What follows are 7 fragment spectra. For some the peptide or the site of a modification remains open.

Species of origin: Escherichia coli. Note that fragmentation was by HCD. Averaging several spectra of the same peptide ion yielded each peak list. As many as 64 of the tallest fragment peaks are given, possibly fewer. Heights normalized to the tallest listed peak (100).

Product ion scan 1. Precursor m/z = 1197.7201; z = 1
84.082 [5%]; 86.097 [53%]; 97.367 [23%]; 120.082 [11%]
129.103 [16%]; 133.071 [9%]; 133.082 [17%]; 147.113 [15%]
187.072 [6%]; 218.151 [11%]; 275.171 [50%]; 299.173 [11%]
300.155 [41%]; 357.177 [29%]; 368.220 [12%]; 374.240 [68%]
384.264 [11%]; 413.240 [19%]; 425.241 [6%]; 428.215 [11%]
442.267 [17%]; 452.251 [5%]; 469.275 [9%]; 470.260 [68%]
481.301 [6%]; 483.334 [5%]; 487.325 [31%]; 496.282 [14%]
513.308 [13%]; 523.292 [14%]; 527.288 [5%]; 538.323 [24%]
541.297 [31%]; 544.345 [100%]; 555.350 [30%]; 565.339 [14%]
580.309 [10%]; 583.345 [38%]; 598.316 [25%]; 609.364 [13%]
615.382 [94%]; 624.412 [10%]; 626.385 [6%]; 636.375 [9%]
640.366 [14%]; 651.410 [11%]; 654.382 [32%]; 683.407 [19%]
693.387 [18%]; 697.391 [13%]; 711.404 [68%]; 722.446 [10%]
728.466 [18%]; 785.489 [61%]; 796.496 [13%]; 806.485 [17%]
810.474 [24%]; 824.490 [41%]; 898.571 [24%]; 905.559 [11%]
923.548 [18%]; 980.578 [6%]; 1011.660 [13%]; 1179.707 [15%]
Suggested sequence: GEILGIAGLVGAK
Confidence in the match: high
Not ruled out: -
From protein: Galactose/methyl galactoside import ATP-binding protein MglA (mglA, P0AAG8)
Species: Escherichia coli
Residues the ladder does not order: G1-E2
Fragment assignments: K-NH3 immonium (84.082); L/I immonium (86.097); y1-H2O (129.103); y1 (147.113); b2 (187.072); y2 (218.151); y3 (275.171); internal GIAG (299.173); b3 (300.155); y4 (374.240); b4 (413.240); a5 (442.267); b5 (470.260); y5 (487.325); y6 (544.345); a6 (555.350); b6-H2O (565.339); b6 (583.345); y7 (615.382); a7 (626.385); b7-H2O (636.375); b7 (654.382); a8 (683.407); b8-H2O (693.387); b8 (711.404); y8 (728.466); y9 (785.489); a9 (796.496); b9-H2O (806.485); b9 (824.490); y10 (898.571); b10 (923.548); b11 (980.578); y11 (1011.660); p-H2O (1179.707)

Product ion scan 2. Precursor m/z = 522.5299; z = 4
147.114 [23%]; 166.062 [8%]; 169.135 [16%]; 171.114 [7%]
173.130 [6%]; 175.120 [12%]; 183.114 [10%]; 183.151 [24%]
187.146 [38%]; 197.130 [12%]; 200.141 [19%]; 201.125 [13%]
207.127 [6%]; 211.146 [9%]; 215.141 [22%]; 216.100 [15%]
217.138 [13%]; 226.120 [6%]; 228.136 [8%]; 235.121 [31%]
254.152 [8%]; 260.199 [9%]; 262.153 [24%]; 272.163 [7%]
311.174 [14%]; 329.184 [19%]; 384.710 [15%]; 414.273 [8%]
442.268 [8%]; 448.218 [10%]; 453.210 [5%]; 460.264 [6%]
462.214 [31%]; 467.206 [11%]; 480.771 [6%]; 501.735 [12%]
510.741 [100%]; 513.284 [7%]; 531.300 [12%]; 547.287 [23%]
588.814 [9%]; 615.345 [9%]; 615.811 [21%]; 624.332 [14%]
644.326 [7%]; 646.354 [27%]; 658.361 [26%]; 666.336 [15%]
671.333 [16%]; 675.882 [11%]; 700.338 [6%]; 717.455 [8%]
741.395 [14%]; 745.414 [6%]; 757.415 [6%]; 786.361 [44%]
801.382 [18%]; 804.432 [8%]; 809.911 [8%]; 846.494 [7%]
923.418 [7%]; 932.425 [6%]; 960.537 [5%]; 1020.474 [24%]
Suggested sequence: GGELRVEVADTNESKELLK
Confidence in the match: high
Not ruled out: -
From protein: Ribosomal RNA large subunit methyltransferase M (rlmM, P0ADR6)
Species: Escherichia coli
Residues the ladder does not order: L4-R5, V6-E7, S14-E16
Fragment assignments: y1 (147.114); y3++ (187.146); a3 (216.100); y2 (260.199); y8++ (480.771); b5 (513.284); y9++ (531.300); y10++ (588.814); y16+++ (615.345); y11++ (624.332); y17+++ (658.361); y6 (717.455); b7 (741.395); y7 (846.494); y8 (960.537)

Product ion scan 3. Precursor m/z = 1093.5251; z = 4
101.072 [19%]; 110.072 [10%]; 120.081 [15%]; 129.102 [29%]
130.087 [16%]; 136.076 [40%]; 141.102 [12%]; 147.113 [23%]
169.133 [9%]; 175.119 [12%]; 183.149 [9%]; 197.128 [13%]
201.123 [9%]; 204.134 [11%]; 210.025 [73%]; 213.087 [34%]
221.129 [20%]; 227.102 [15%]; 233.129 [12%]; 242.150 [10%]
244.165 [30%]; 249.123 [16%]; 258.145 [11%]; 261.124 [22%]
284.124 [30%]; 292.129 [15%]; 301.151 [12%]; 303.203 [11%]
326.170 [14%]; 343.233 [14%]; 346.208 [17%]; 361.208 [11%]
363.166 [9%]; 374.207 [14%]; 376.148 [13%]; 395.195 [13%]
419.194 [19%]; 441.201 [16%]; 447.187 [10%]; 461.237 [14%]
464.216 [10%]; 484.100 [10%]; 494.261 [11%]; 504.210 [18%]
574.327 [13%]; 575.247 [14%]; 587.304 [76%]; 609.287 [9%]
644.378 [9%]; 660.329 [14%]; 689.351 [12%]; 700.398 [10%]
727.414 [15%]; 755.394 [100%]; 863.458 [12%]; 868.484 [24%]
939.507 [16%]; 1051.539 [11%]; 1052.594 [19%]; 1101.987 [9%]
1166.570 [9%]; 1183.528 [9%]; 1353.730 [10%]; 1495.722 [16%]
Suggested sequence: E(-18.01)VFNWLQTAGNVEHHEM(+15.99)YRTFNC(+57.02)GVGMIIALPAPEVDK
Confidence in the match: low
Not ruled out: E(-18.01)VFNWLQTAGNVEHHEMYRTFNC(+57.02)GVGM(+15.99)IIALPAPEVDK [very low]
Positional isomers that this scan does not fully resolve.
Fragment assignments for the leading candidate: Q immonium (101.072); H immonium (110.072); F immonium (120.081); y1-H2O (129.102); y1-NH3 (130.087); Y immonium (136.076); y1 (147.113); internal QTA (301.151); internal PEV (326.170); y3 (361.208); internal TFN (363.166); internal PAPE (395.195); internal PEVD (441.201); internal PAPEV (494.261); y11-H2O++ (574.327); y5 (587.304); internal PAPEVD (609.287); y7 (755.394); y8 (868.484); y9 (939.507); y10 (1052.594); y13 (1353.730)

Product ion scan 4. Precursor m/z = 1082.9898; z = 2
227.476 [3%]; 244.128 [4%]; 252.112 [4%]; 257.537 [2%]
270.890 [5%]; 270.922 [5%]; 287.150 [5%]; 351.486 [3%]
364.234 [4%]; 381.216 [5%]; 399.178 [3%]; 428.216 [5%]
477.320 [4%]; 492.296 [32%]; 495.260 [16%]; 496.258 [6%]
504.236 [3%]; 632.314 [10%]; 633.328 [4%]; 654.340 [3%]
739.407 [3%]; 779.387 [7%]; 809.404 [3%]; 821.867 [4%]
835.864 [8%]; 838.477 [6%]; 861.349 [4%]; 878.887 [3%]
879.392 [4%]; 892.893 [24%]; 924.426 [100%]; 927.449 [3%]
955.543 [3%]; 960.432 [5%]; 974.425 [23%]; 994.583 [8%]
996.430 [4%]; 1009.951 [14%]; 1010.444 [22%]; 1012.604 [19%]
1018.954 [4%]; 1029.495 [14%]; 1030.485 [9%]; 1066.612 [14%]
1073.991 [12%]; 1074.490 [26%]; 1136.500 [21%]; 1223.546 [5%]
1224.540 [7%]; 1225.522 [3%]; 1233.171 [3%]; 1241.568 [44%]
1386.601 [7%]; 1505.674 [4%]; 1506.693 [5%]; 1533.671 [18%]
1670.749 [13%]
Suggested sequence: FREGAFTDPDSYFHNYAK
Confidence in the match: high
Not ruled out: -
From protein: Pantothenate kinase (coaA, P0A6I3)
Species: Escherichia coli
Residues the ladder does not order: F1-T7, P9-D10
Fragment assignments: internal HN (252.112); b2-NH3 (287.150); y3 (381.216); internal FHN (399.178); y4 (495.260); y4 isotope (496.258); y5 (632.314); y6 (779.387); b7 (809.404); b14++ (835.864); b15++ (892.893); b8 (924.426); b16++ (974.425); b17++ (1009.951); b17++ isotope (1010.444); y8 (1029.495); y8 isotope (1030.485); p-H2O++ (1073.991); p-NH3++ (1074.490); b10 (1136.500); b11 (1223.546); y10-NH3 (1224.540); y10 (1241.568); b12 (1386.601); a13 (1505.674); a13 isotope (1506.693); b13 (1533.671); b14 (1670.749)

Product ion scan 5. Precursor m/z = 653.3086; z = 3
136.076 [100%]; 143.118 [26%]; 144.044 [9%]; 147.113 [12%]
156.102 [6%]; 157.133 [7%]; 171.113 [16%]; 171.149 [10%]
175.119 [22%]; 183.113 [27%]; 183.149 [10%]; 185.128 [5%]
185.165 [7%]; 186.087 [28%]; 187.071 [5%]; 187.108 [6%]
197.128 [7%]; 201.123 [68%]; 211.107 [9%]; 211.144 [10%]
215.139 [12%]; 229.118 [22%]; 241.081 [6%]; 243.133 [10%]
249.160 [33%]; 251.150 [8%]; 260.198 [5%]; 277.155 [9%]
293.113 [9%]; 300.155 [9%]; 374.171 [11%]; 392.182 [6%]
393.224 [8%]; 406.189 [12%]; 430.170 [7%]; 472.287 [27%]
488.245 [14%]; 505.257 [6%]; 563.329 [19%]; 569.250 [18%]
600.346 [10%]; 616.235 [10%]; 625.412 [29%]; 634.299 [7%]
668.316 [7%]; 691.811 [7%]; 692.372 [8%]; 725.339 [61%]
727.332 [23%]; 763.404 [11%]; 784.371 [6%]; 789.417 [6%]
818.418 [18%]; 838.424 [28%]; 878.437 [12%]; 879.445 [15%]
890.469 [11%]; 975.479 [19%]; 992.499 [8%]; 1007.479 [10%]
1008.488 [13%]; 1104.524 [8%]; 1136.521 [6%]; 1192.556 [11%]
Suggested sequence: EVYIADYEHLGVYAC(+57.02)R
Confidence in the match: high
Not ruled out: -
From protein: Ribosomal protein S12 methylthiotransferase accessory factor YcaO (ycaO, P75838)
Species: Escherichia coli
Residues the ladder does not order: E1-V2, A14-C15
Fragment assignments: Y immonium (136.076); internal LG-CO (143.118); internal IA-CO (157.133); internal LG (171.113); y1 (175.119); internal IA (185.128); internal AD (187.071); a2 (201.123); b2-H2O (211.107); b2 (229.118); internal YI-CO (249.160); internal HL (251.150); internal YI (277.155); internal YE (293.113); internal IAD (300.155); b3-H2O (374.171); b3 (392.182); y3 (406.189); internal YEH (430.170); y8++ (488.245); y4 (569.250); y10++ (634.299); y5 (668.316); y11++ (691.811); y6 (725.339); y12++ (727.332); y7 (838.424); y8 (975.479); y9 (1104.524)

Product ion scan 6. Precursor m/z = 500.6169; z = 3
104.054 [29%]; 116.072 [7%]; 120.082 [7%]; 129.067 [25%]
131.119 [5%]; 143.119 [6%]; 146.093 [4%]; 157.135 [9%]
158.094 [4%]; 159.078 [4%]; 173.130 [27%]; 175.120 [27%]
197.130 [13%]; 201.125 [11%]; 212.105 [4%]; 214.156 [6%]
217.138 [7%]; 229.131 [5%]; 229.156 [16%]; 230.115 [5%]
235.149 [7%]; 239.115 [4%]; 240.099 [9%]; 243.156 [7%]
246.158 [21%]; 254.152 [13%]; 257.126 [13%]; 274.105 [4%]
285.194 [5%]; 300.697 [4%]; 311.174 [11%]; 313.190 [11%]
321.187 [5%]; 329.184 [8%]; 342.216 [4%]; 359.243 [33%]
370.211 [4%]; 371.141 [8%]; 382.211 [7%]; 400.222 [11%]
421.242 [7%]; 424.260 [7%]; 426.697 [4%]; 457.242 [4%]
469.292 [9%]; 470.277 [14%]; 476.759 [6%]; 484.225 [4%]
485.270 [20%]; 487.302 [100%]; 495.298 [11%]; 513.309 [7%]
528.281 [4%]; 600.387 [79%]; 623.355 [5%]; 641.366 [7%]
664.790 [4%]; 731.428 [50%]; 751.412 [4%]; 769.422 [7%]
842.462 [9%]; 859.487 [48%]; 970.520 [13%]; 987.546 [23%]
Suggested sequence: GALASIQQMIQLAR
Confidence in the match: high
Not ruled out: -
Residues the ladder does not order: G1-A2, L3-A4
Fragment assignments: M immonium (104.054); b2 (129.067); y1-NH3 (158.094); internal AS (159.078); internal SI-CO (173.130); y1 (175.120); internal SI (201.125); a3 (214.156); y2-NH3 (229.131); y2 (246.158); internal QQ (257.126); a4 (285.194); y5++ (300.697); internal SIQ-H2O (311.174); b4 (313.190); internal SIQ (329.184); y3-NH3 (342.216); y3 (359.243); internal IQQ (370.211); b5-H2O (382.211); b5 (400.222); internal SIQQ (457.242); y4-H2O (469.292); y4-NH3 (470.277); y4 (487.302); b6-H2O (495.298); b6 (513.309); y5 (600.387); b7-H2O (623.355); b7 (641.366); y6 (731.428); b8-H2O (751.412); b8 (769.422); y7-NH3 (842.462); y7 (859.487); y8-NH3 (970.520); y8 (987.546)

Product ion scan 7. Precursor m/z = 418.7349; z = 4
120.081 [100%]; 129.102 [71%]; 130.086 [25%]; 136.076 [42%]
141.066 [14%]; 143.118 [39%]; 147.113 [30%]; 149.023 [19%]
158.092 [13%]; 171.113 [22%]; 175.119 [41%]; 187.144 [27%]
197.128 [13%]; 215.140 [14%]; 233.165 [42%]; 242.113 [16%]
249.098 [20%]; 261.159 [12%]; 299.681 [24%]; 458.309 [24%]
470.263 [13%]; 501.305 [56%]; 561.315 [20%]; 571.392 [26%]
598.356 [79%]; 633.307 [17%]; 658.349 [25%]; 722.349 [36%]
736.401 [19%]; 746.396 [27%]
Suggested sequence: GGAPAHAALLSQPPGSLK
Confidence in the match: fairly high
Not ruled out: -
From protein: Phosphoenolpyruvate carboxylase (ppc, P00864)
Species: Escherichia coli
Residues the ladder does not order: G1-A8, L10-Q12, P14-L17
Fragment assignments: y1-H2O (129.102); y1-NH3 (130.086); y1 (147.113); a3 (158.092); internal PGS (242.113); y6++ (299.681); y5 (501.305); internal PAHAAL (561.315); y6 (598.356); b8 (633.307); b9 (746.396)